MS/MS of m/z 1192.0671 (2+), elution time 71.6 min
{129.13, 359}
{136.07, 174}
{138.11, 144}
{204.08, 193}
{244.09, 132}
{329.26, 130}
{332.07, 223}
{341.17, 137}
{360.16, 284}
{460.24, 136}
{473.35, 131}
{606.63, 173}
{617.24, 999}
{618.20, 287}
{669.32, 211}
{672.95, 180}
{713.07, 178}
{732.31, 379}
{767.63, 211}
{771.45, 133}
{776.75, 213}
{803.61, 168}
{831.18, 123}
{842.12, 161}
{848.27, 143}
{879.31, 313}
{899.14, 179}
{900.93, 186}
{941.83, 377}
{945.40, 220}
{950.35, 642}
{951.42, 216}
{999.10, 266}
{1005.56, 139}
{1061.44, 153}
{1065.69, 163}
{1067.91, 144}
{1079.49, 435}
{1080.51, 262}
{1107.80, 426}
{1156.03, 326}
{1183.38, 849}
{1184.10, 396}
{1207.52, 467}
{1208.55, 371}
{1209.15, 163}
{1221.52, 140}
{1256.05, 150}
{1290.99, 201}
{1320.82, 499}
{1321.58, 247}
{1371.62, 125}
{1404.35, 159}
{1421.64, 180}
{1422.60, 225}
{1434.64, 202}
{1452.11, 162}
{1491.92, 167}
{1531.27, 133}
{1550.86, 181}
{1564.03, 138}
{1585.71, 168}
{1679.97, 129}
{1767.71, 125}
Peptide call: GLSEDTTEETLKEAFDGSINAR (99%)
Formula: C99H159N27O41
Monoisotopic mass: 2382.1187 Da
Bonds covered: 13 of 21
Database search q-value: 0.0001
Observed mass: 2382.120 Da
Annotated peaks: 360.16 (y_3), 473.35 (y_4), 617.24 (y_6), 732.31 (y_7), 879.31 (y_8), 950.35 (y_9), 1079.49 (y_10), 1207.52 (y_11), 1320.82 (y_12), 1421.64 (y_13), 1550.86 (y_14), 941.83 (y_17++), 999.10 (y_18++), 1061.44 (y_10-H2O), 1183.38 (parent-H2O++), 618.20 (y_6 iso1), 951.42 (y_9 iso1), 1080.51 (y_10 iso1), 1208.55 (y_11 iso1)

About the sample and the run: Origin (species): Xenopus laevis. The sample: material: egg extract; extract: biotinylated H3.3 N-terminal tail peptide pull-down, streptavidin beads. Protease: trypsin. Tandem mass spectra were obtained on Orbitrap Fusion by means of HCD fragmentation. Expect fragment mass errors of up to 0.5 m/z.